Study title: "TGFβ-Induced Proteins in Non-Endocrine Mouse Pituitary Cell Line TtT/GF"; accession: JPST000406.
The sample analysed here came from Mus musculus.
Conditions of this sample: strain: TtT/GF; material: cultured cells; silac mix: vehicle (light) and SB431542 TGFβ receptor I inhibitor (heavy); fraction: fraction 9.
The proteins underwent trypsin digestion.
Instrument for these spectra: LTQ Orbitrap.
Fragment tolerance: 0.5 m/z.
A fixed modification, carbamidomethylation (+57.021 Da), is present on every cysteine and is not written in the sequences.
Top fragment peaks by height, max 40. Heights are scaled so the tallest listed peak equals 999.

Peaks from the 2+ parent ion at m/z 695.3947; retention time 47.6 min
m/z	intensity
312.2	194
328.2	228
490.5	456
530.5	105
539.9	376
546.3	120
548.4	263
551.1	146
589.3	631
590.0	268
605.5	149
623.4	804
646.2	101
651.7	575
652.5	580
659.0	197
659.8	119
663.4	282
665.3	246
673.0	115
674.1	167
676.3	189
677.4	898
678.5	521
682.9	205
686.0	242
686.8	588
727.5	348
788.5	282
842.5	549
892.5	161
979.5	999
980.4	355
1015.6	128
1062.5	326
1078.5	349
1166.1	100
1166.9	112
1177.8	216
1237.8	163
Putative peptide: VLVVHDGFEGLAK(+6) (0.99)
Mods: a heavy SILAC label on K13 | Molecular formula: C58[13C]6H102N16O18 | Calculated monoisotopic mass: 1388.7759 Da | Precursor error: -0.8 ppm | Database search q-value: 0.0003 | Source protein: ATP-dependent 6-phosphofructokinase, muscle type (Pfkm, P47857) | Measured neutral mass: 1388.775 Da
Fragment ions:
312.2: b3
490.5: y9++
539.9: y10++
548.4: b5
589.3: y11++
663.4: b6
686.8: prec-H2O++
727.5: y7
842.5: y8
979.5: y9
980.4: y9 M+1
1078.5: y10
1177.8: y11
1237.8: b12